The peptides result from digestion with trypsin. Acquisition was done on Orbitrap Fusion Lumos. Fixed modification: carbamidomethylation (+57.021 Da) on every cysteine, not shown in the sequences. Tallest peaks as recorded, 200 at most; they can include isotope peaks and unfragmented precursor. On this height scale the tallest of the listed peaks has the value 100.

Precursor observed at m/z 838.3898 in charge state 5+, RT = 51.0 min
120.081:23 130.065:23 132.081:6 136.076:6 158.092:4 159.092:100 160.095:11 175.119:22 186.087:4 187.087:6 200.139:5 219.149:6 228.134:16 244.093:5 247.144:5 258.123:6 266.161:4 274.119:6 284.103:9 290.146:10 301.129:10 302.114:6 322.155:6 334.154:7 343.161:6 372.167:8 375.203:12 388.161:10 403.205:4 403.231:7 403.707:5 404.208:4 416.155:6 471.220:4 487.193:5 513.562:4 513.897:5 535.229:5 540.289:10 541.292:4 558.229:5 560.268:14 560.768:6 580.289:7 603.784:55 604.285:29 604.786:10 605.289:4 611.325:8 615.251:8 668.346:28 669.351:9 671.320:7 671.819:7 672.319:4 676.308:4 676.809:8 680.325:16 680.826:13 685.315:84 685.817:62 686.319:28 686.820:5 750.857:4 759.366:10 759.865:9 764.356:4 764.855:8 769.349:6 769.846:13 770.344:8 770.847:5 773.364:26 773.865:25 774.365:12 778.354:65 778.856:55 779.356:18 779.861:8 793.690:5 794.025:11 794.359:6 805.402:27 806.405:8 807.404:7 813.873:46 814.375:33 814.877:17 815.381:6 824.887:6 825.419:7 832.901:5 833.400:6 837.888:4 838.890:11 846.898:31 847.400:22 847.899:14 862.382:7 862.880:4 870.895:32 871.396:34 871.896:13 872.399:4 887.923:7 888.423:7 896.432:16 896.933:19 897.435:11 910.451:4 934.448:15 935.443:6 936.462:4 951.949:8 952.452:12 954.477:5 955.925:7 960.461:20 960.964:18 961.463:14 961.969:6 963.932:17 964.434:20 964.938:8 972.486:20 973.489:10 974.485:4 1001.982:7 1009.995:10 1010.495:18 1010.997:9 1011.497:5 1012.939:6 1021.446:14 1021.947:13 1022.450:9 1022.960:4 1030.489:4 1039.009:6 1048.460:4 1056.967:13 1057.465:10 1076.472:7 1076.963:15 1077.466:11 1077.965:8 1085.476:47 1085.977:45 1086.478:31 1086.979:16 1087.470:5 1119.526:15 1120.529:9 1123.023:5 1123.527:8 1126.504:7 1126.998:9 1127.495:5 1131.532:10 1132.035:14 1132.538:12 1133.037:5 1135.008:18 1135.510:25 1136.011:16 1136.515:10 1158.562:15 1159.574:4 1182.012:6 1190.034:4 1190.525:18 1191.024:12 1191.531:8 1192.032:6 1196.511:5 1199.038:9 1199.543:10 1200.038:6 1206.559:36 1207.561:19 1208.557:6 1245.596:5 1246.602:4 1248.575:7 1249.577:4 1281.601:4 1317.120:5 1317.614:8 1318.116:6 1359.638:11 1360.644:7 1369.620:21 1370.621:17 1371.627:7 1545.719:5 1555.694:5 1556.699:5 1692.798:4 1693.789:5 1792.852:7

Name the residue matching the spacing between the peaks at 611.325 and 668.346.
Here the gap is 57.021, a match for glycine (G) with its residue mass of 57.021.

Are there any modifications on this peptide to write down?
No, none to report.

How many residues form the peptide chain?
A total of 36 residues.

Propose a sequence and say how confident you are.
KHSVATNSFWSNWFVQVGADWNAWYSGQEHGAHLDR
Probability correct: 99%
Could also be: none close

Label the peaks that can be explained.
Imm-F = 120.081; Imm-Y = 136.076; y1-NH3 = 158.092; Imm-W = 159.092; Imm-W isotope = 160.095; y1 = 175.119; int. NA = 186.087; int. VQ-CO = 200.139; int. FV-CO = 219.149; int. VQ = 228.134; int. GAD = 244.093; int. FV = 247.144; int. AW = 258.123; b2 = 266.161; int. WS = 274.119; y2 = 290.146; int. NW = 301.129; int. DW = 302.114; int. FW = 334.154; int. VGAD = 343.161; int. WNA = 372.167; int. FVQ = 375.203; int. WSN = 388.161; y7++ = 403.205; y3 = 403.231; int. DWN = 416.155; int. ADWN = 487.193; int. NSFW = 535.229; y4 = 540.289; y4 isotope = 541.292; y10++ = 560.268; y10++ isotope = 560.768; y11++ = 603.784; y11++ isotope = 604.285; y11++ 2nd isotope = 604.786; y11++ 3rd isotope = 605.289; y5 = 611.325; y6 = 668.346; y6 isotope = 669.351; b12-H2O++ = 671.320; b12-H2O++ isotope = 671.819; b12-H2O++ 2nd isotope = 672.319; y12-H2O++ = 676.308; b12++ = 680.325; b12++ isotope = 680.826; y12++ = 685.315; y12++ isotope = 685.817; y12++ 2nd isotope = 686.319; y12++ 3rd isotope = 686.820; b13-H2O++ = 764.356; b13-NH3++ = 764.855; y13-H2O++ = 769.349; y13-NH3++ = 769.846; y13-NH3++ isotope = 770.344; y13-NH3++ 2nd isotope = 770.847; b13++ = 773.364; b13++ isotope = 773.865; b13++ 2nd isotope = 774.365; y13++ = 778.354; y13++ isotope = 778.856; y13++ 2nd isotope = 779.356; y13++ 3rd isotope = 779.861; y7 = 805.402; y7 isotope = 806.405; y7 2nd isotope = 807.404; y14++ = 813.873; y14++ isotope = 814.375; y14++ 2nd isotope = 814.877; y14++ 3rd isotope = 815.381; b8 = 825.419; b14++ = 846.898; b14++ isotope = 847.400; b14++ 2nd isotope = 847.899; y15-NH3++ = 862.382; y15-NH3++ isotope = 862.880; y15++ = 870.895; y15++ isotope = 871.396; y15++ 2nd isotope = 871.896; y15++ 3rd isotope = 872.399; b15-NH3++ = 887.923; b15-NH3++ isotope = 888.423; b15++ = 896.432; b15++ isotope = 896.933; b15++ 2nd isotope = 897.435; y8 = 934.448; y8 isotope = 935.443; b16-NH3++ = 951.949; b16-NH3++ isotope = 952.452; b9-H2O = 954.477; b16++ = 960.461; b16++ isotope = 960.964; b16++ 2nd isotope = 961.463; b16++ 3rd isotope = 961.969; y16++ = 963.932; y16++ isotope = 964.434; y16++ 2nd isotope = 964.938; b9 = 972.486; b9 isotope = 973.489; b9 2nd isotope = 974.485; b17++ = 1009.995; b17++ isotope = 1010.495; b17++ 2nd isotope = 1010.997; b17++ 3rd isotope = 1011.497; y17-NH3++ = 1012.939; y17++ = 1021.446; y17++ isotope = 1021.947; y17++ 2nd isotope = 1022.450; y17++ 3rd isotope = 1022.960; y18-NH3++ = 1048.460; y18++ = 1056.967; y18++ isotope = 1057.465; y19-H2O++ = 1076.472; y19-NH3++ = 1076.963; y19-NH3++ isotope = 1077.466; y19-NH3++ 2nd isotope = 1077.965; y19++ = 1085.476; y19++ isotope = 1085.977; y19++ 2nd isotope = 1086.478; y19++ 3rd isotope = 1086.979; y10 = 1119.526; y10 isotope = 1120.529; b20-NH3++ = 1123.023; b20-NH3++ isotope = 1123.527; y20-NH3++ = 1126.504; y20-NH3++ isotope = 1126.998; y20-NH3++ 2nd isotope = 1127.495; b20++ = 1131.532; b20++ isotope = 1132.035; b20++ 2nd isotope = 1132.538; b20++ 3rd isotope = 1133.037; y20++ = 1135.008; y20++ isotope = 1135.510; y20++ 2nd isotope = 1136.011; y20++ 3rd isotope = 1136.515; b10 = 1158.562; b10 isotope = 1159.574; y21-H2O++ = 1190.034; y21-NH3++ = 1190.525; y21-NH3++ isotope = 1191.024; y21-NH3++ 2nd isotope = 1191.531; y21-NH3++ 3rd isotope = 1192.032; y21++ = 1199.038; y21++ isotope = 1199.543; y21++ 2nd isotope = 1200.038; y11 = 1206.559; y11 isotope = 1207.561; y11 2nd isotope = 1208.557; b11 = 1245.596; b11 isotope = 1246.602; y22++ = 1248.575; b22++ = 1281.601; b23++ = 1317.120; b23++ isotope = 1317.614; b23++ 2nd isotope = 1318.116; b12 = 1359.638; b12 isotope = 1360.644; y12 = 1369.620; y12 isotope = 1370.621; y12 2nd isotope = 1371.627; b13 = 1545.719; y13 = 1555.694; y13 isotope = 1556.699; b14 = 1692.798; b14 isotope = 1693.789